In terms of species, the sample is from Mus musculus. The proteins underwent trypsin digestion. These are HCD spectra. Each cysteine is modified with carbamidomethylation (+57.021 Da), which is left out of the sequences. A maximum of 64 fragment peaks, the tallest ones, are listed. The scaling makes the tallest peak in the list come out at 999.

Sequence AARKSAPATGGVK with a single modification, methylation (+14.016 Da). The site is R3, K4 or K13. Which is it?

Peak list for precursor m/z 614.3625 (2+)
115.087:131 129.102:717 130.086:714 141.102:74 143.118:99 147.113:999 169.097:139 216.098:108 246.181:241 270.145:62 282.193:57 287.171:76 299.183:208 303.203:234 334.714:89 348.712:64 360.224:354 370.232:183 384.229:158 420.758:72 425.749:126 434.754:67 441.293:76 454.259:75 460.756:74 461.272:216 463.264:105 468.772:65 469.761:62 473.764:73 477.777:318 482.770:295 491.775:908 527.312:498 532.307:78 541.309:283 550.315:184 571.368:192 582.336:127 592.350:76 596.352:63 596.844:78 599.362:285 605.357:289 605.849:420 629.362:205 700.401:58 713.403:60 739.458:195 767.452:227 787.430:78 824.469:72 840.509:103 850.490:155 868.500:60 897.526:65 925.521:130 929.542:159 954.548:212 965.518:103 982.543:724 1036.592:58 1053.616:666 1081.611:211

A fit to b3 at 299.183 and y10 at 929.542 is obtained with K4 and not with R3. y1 at 147.113, b11^2+ at 491.775 and b11 at 982.543: consistent with K4, not with K13. The modification sits at K4, so the peptide is AARK[Methyl]SAPATGGVK.

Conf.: 0.90
Assigned peaks: a2 115.09 | y1-H2O 129.10 | y1-NH3 130.09 | internal-AP-CO 141.10 | y1 147.11 | internal-AP 169.10 | internal-TGG 216.10 | y2 246.18 | internal-PAT 270.15 | b3 299.18 | y3 303.20 | b7^2+ 348.71 | y4 360.22 | b8^2+ 384.23 | b9-H2O^2+ 425.75 | b9^2+ 434.75 | b4 441.29 | b10-H2O^2+ 454.26 | y5 461.27 | b10^2+ 463.26 | b11-H2O^2+ 482.77 | b11^2+ 491.78 | y6 532.31 | b12^2+ 541.31 | a6 571.37 | b6-NH3 582.34 | b6 599.36 | parent-H2O^2+ 605.36 | parent-NH3^2+ 605.85 | y7 629.36 | y8 700.40 | a8 739.46 | b8 767.45 | y9 787.43 | a9 840.51 | b9-H2O 850.49 | b9 868.50 | a10 897.53 | b10 925.52 | y10 929.54 | a11 954.55 | b11-NH3 965.52 | b11 982.54 | a12 1053.62 | b12 1081.61